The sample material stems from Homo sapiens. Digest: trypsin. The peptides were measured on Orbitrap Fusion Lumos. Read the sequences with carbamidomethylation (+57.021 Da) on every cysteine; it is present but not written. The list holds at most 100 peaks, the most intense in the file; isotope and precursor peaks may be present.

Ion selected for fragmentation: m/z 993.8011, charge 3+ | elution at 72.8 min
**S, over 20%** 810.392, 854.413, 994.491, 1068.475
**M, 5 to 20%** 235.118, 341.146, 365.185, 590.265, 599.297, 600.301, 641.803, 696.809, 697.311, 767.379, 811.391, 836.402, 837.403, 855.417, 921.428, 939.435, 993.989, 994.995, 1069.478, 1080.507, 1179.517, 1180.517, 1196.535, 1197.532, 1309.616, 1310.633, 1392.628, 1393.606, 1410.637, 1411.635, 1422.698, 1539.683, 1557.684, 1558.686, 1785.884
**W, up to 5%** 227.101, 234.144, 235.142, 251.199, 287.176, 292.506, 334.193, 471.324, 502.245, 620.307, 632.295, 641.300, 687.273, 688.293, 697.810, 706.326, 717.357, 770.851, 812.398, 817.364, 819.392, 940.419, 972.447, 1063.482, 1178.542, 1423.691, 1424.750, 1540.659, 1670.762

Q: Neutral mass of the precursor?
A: Result 2978.381 Da; calc: (m/z − 1.00728) × 3.

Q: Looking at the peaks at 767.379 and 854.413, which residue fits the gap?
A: Gap: 87.034 | Match: serine (S) | Residue mass: 87.032

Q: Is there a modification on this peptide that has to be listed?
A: No, there is none to report.

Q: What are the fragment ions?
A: y7 (810.39), b8 (854.41), y9 (1068.48), y5 (599.30), y11 (1309.62), b8+i (855.42), y10-NH3 (1179.52), y7+i (811.39), b2 (235.12), b7 (767.38), b8-H2O (836.40), y10 (1196.54), internal-PEN (341.15), b14+i (1558.69), b13-NH3^2 (697.31), b13-H2O^2 (696.81), y8 (939.44), b13 (1410.64), y9+i (1069.48), y10+i (1197.53), b13+i (1411.64), y10-NH3+i (1180.52), b13-NH3 (1393.61), b14 (1557.68), y8-H2O (921.43), b10 (1080.51), b12^2+i (641.80), b8-H2O+i (837.40), y5+i (600.30), y12 (1422.70), b14-H2O (1539.68), y3 (365.19), y10-NH3^2 (590.27), b13-H2O (1392.63), y10-H2O (1178.54), b12^2 (641.30), b6 (620.31), y7+2i (812.40), b12-H2O^2 (632.30), b15 (1670.76), b14-NH3^2 (770.85), b14-NH3 (1540.66), y12+i (1423.69), b13-NH3^2+i (697.81), y2 (234.14), y18^2 (1063.48), y4 (502.25), b3 (334.19), internal-PE (227.10)

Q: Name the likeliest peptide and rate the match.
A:
1. HPVTGQFSPENSEFILQEEPNPHMSK (99%)

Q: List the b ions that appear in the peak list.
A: b2, b3, b6, b7, b8, b10, b12, b13, b14 and b15.